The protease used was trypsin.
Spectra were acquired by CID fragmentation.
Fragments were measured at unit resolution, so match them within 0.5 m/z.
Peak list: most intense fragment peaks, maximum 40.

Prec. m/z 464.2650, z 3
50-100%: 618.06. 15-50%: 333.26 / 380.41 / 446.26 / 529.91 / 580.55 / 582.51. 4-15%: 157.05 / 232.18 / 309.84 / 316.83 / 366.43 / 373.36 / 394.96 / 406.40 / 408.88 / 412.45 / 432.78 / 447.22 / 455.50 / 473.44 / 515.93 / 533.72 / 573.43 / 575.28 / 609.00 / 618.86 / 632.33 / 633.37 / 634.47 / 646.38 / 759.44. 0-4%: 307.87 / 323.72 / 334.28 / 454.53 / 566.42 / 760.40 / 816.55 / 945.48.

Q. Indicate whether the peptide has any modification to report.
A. No, there is none to report.

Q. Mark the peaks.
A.
mz,ion
232.18,y2 +GR
333.26,y3 +T
446.26,y4 +L
575.28,y5 +E
632.33,y6 +G
316.83,y6^2+
373.36,y7^2+ +L
533.72,y10^2+ +HAI
582.51,y11^2+ +P
618.06,y12^2+ +A
157.05,b2 +GV
646.38,b7
323.72,b7^2+
759.44,b8 +L
380.41,b8^2+
816.55,b9 +G
408.88,b9^2+
945.48,b10 +E
473.44,b10^2+
529.91,b11^2+ +L
580.55,b12^2+ +T
573.43,y11-H2O^2+
609.00,b13^2+ or y12-H2O^2+
447.22,y4 isotope
633.37,y6 isotope
760.40,b8 isotope

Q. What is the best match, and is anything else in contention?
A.
* GVAPHAILGELTGR, 99%

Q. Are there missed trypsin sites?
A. None present.

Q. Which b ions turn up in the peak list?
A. b2, b7, b8, b9, b10, b11 and b12.

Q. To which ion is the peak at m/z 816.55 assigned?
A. Ion b9 is the peak at m/z 816.55: the first 9 residues (GVAPHAILG), charge 1+.